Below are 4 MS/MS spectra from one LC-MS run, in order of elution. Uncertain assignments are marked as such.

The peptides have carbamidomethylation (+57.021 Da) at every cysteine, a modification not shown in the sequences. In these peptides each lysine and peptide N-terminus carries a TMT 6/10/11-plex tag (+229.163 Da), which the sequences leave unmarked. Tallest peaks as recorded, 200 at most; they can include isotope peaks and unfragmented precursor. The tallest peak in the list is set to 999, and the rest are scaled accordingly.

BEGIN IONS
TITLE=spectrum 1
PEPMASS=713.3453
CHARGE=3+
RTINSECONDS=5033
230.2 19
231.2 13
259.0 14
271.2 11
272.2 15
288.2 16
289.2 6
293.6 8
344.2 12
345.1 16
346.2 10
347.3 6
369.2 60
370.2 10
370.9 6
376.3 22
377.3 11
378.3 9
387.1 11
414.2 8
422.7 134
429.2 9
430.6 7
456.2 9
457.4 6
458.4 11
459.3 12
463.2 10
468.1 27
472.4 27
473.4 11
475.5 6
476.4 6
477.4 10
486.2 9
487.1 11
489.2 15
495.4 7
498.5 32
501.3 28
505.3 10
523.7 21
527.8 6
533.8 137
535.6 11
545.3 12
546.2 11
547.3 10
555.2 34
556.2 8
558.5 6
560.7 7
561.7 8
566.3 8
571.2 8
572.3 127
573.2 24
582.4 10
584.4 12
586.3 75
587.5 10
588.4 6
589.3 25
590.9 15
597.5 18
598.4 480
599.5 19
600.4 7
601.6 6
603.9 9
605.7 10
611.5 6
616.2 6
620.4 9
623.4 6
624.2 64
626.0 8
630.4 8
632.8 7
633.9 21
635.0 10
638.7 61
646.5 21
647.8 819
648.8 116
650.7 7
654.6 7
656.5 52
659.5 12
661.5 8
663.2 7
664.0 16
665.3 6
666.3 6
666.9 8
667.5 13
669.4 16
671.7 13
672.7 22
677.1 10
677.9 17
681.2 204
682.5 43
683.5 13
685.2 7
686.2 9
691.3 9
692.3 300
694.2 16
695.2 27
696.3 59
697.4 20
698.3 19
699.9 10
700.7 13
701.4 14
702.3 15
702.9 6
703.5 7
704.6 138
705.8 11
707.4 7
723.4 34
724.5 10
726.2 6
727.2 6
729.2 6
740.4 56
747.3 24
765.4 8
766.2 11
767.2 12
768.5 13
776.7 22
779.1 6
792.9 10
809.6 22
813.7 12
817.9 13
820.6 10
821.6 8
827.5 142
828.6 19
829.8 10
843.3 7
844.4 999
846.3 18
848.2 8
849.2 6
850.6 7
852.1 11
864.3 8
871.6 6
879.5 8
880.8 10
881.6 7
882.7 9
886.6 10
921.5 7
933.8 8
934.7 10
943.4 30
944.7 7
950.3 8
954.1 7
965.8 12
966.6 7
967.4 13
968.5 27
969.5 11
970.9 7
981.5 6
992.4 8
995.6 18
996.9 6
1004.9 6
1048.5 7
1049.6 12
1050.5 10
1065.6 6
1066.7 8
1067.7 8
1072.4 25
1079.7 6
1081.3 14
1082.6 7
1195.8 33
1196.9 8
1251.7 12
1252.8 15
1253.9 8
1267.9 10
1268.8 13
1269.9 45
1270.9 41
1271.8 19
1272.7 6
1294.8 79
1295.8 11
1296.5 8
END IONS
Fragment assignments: 422.7 (y(7)^2) | 498.5 (b(9)^2) | 501.3 (b(3)) | 533.8 (b(10)^2) | 572.3 (b(4) or y(10)^2) | 598.4 (b(11)^2) | 647.8 (b(12)^2) | 656.5 (y(12)^2) | 740.4 (b(6)) | 747.3 (y(6)) | 776.7 (b(14)^2) | 809.6 (b(7)-H2O) | 827.5 (b(7)) | 828.6 (b(7) isotope) | 844.4 (y(7)) | 943.4 (y(8)) | 1072.4 (y(9)) | 1195.8 (b(11)) | 1196.9 (b(11) isotope) | 1294.8 (b(12)) | 1295.8 (b(12) isotope)
Peptide: AAEAPASPAAEVPCPGCPR[Deamidated], very weak, 30%; another sequence or form, moderate, 70%

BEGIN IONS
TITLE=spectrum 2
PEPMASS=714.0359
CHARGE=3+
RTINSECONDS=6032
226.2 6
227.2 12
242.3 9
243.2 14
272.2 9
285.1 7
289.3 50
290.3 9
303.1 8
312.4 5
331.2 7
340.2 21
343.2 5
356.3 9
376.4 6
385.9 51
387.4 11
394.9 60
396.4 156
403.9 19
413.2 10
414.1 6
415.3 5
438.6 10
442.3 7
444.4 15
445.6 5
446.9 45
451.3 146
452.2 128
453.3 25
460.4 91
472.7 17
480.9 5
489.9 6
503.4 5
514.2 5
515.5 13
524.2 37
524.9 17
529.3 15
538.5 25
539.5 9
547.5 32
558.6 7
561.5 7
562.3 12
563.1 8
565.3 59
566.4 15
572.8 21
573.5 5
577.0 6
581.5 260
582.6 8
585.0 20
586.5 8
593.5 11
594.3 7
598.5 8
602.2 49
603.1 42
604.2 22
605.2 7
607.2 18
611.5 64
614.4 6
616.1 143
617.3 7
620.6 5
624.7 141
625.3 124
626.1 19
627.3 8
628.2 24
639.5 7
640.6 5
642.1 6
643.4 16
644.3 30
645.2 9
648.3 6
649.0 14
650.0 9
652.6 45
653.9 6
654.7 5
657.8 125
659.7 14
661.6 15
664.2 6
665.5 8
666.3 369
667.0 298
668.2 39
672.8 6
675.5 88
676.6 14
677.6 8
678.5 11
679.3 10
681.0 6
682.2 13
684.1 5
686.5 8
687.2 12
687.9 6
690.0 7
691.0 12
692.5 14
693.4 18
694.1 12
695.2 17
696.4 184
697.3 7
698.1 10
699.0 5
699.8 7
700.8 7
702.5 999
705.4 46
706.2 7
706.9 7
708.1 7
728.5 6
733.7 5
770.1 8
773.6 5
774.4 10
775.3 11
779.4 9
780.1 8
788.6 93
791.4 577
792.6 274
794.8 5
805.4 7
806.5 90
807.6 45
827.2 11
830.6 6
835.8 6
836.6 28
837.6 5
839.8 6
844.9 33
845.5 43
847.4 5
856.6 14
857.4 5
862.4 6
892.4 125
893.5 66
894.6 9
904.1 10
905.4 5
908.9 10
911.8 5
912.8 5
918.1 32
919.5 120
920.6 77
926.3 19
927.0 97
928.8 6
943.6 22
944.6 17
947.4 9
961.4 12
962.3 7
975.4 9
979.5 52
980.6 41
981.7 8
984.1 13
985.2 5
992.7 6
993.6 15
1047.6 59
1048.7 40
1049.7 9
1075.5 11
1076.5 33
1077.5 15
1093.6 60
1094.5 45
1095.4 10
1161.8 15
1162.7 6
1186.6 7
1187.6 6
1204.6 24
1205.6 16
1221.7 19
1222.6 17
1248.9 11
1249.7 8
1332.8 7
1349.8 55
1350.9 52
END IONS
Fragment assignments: 289.3 (y(2)) | 396.4 (y(6)^2) | 452.2 (y(3)) | 453.3 (y(3) isotope) | 460.4 (b(6)^2) | 565.3 (y(4)) | 566.4 (y(4) isotope) | 581.5 (b(8)^2) | 611.5 (y(10)^2) | 624.7 (b(9)^2) | 666.3 (b(10)-H2O^2) | 675.5 (b(10)^2) | 705.4 (b(4)) | 706.2 (b(4) isotope) | 788.6 (b(12)^2) | 791.4 (y(6)) | 792.6 (y(6) isotope) | 806.5 (b(5)) | 807.6 (b(5) isotope) | 844.9 (b(13)^2) | 892.4 (y(7)) | 893.5 (y(7) isotope) | 919.5 (b(6)) | 920.6 (b(6) isotope) | 979.5 (y(8)) | 980.6 (y(8) isotope) | 1047.6 (b(7)) | 1048.7 (b(7) isotope) | 1076.5 (y(9)-NH3) | 1077.5 (y(9)-NH3 isotope) | 1093.6 (y(9)) | 1094.5 (y(9) isotope) | 1349.8 (b(10)) | 1350.9 (b(10) isotope)
Peptide: TLCTTLQNSTPELYNR, very strong, 99%
Formula: C88[13C]4H151N24[15N]O31S | Calculated mass: 2139.0833 Da | Mass error: +1.2 ppm | Order taken from the database: T1-T4, P11-E12, N15-R16

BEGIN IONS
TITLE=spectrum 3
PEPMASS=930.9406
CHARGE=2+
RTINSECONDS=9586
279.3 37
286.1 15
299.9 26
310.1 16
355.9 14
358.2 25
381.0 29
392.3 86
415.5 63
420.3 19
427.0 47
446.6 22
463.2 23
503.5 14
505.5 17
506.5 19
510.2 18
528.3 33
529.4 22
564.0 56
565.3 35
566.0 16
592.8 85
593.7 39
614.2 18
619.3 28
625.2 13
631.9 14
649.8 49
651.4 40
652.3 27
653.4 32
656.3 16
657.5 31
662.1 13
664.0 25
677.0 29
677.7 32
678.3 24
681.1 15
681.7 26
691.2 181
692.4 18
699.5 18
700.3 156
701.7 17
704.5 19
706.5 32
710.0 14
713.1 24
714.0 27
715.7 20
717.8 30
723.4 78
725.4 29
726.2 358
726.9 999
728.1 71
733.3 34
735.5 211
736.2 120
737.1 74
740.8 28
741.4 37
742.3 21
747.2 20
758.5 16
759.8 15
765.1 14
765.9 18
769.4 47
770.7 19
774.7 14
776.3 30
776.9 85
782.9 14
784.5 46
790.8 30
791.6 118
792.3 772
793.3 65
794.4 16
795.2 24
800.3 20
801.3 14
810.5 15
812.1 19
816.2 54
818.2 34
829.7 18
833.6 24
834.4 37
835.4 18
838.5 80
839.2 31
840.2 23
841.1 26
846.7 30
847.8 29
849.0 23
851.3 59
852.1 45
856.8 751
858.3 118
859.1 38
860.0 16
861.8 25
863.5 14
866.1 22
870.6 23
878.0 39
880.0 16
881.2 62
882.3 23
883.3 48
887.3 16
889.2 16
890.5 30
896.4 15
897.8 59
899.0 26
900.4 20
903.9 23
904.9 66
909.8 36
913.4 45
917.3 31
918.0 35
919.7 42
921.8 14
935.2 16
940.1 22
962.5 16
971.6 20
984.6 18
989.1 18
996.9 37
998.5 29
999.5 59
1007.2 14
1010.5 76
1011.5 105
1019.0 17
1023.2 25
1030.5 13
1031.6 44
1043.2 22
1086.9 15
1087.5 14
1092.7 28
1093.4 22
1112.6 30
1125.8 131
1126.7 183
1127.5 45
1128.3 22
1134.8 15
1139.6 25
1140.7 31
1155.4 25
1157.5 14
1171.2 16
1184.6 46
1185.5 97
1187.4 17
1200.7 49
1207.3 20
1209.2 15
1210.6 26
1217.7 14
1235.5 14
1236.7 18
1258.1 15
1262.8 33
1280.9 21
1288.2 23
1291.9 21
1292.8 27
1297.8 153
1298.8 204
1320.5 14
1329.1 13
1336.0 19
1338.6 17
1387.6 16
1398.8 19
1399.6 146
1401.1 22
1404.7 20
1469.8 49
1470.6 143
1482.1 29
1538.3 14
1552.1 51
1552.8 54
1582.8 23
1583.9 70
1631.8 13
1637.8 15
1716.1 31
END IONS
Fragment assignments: 279.3 (y(2)) | 358.2 (b(1)) | 392.3 (y(3)) | 463.2 (y(4)) | 706.5 (b(4)-NH3) | 723.4 (b(4)) | 838.5 (b(5)) | 998.5 (b(6)) | 1184.6 (b(8)) | 1297.8 (b(9)) | 1469.8 (b(11)) | 1582.8 (b(12))
Peptide: QFFADCGEITALEM, strong, 90%
Formula: C79[13C]4H126N17[15N]O26S2 | Calculated mass: 1859.8637 Da | Mass error: +1.6 ppm | Order taken from the database: F2-A4, G7-E8, E13-M14

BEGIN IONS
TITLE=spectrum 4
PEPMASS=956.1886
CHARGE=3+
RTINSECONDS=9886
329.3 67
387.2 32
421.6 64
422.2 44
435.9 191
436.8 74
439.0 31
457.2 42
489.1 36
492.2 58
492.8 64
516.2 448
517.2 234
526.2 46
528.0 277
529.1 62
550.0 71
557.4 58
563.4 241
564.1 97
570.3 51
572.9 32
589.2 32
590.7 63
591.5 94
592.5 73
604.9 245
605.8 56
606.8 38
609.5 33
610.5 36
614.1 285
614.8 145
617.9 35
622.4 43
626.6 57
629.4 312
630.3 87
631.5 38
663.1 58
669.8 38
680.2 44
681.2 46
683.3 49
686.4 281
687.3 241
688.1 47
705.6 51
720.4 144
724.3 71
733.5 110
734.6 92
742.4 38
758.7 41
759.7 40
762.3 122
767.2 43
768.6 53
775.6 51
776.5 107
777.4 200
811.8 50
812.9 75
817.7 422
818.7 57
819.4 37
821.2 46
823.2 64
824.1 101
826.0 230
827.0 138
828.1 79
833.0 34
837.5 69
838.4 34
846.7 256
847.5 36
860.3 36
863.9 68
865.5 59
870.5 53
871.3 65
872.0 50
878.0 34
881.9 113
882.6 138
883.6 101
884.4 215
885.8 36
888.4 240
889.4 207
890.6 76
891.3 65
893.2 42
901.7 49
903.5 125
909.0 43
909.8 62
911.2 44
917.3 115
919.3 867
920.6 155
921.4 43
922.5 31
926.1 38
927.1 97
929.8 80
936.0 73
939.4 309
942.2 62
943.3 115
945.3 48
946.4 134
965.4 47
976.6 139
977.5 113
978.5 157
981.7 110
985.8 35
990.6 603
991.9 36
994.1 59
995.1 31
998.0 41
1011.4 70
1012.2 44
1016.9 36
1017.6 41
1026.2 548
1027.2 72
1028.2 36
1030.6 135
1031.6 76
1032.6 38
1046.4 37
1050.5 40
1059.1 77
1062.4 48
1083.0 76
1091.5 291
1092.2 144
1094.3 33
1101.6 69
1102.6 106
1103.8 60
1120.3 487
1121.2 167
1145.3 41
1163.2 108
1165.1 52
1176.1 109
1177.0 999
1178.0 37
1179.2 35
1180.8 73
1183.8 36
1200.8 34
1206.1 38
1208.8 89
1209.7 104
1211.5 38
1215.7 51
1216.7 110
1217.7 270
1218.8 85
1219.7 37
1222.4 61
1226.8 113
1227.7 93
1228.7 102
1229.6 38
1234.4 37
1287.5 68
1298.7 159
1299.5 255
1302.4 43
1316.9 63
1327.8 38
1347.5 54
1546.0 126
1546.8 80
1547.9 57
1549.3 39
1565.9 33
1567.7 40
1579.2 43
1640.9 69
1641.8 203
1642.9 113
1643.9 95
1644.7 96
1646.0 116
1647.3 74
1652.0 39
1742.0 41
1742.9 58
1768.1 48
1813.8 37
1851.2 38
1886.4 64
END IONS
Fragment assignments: 329.3 (b(1)) | 435.9 (b(5)^2) | 457.2 (b(2)) | 516.2 (y(4)) | 528.0 (b(7)^2) | 563.4 (b(8)^2) | 570.3 (b(3)) | 614.1 (b(9)^2) | 629.4 (y(5)) | 630.3 (y(5) isotope) | 686.4 (y(6)) | 720.4 (b(11)^2) | 733.5 (b(4)) | 776.5 (b(12)^2) | 826.0 (b(13)^2) | 870.5 (b(5)) | 888.4 (y(8)) | 919.3 (b(15)^2) | 1030.6 (y(10)) | 1031.6 (y(10) isotope) | 1091.5 (b(19)^2) | 1101.6 (y(11)) | 1176.1 (b(21)^2) | 1209.7 (b(9)-NH3) | 1226.8 (b(9)) | 1227.7 (b(9) isotope)
Peptide: VQLYHLAATPDLVDAAAAMGLPFPR, very strong, 99%
Formula: C129[13C]4H209N32[15N]O35S | Calculated mass: 2865.5414 Da | Mass error: +0.9 ppm | Order taken from the database: L6-A7, P10-D11, A18-M19, P22-R25

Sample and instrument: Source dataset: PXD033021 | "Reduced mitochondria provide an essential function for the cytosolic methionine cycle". Sample origin: Paratrimastix pyriformis. Recorded for this sample: material: cells; tmt channels: differential centrifugation subcellular fractions (LOPIT). The proteins underwent trypsin digestion. Which instrument and fragmentation? Orbitrap Fusion and CID. MS2 resolution: low (0.5 m/z tolerance).